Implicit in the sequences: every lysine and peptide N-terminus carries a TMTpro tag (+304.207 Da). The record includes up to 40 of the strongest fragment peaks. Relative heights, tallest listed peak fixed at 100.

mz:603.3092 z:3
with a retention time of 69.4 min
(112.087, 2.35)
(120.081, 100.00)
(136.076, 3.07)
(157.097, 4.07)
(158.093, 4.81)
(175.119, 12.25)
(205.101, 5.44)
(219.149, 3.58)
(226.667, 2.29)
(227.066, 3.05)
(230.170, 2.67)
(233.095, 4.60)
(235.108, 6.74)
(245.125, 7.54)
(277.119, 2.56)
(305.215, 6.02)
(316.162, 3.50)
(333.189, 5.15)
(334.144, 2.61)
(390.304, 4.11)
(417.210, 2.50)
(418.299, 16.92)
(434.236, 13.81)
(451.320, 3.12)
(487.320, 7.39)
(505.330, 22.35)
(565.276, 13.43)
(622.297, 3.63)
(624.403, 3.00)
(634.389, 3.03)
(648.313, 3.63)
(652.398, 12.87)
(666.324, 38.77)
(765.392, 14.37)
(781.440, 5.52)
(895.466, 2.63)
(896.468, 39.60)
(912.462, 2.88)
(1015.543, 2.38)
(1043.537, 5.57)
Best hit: LSFEDFVTMTASR
Posterior probability: 0.99
Other candidates: none close
Molecular formula: C74[13C]7H127N17[15N]2O25S | Error: -4.9 ppm | Share of listed intensity explained: 93% | Cleavages seen: 11 of 12 | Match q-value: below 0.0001 | Organism: Homo sapiens | Observed mass: 1806.906 Da | Residues the ladder does not order: A11-S12
Fragment annotation: 175.119 y1, 333.189 y3, 434.236 y4, 565.276 y5, 666.324 y6, 765.392 y7, 912.462 y8, 418.299 b1, 505.330 b2, 652.398 b3, 781.440 b4, 896.468 b5, 1043.537 b6, 158.093 y1-NH3, 245.125 y2-NH3, 316.162 y3-NH3, 417.210 y4-NH3, 648.313 y6-H2O, 487.320 b2-H2O, 634.389 b3-H2O, 390.304 a1, 624.403 a3, 1015.543 a6, 205.101 internal-TM-CO, 233.095 internal-TM, 235.108 internal-SF, 277.119 internal-FE, 334.144 internal-TMT, 112.087 R-NH3 immonium, 120.081 F immonium, 305.215 intact tag

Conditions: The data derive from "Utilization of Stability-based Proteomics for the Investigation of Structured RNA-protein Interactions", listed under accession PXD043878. The sample analysed here came from Homo sapiens. Experimental condition: strain: LNCaP; material: nuclear lysate. The protease used was trypsin. How were the spectra acquired? On Orbitrap Exploris 480, using HCD.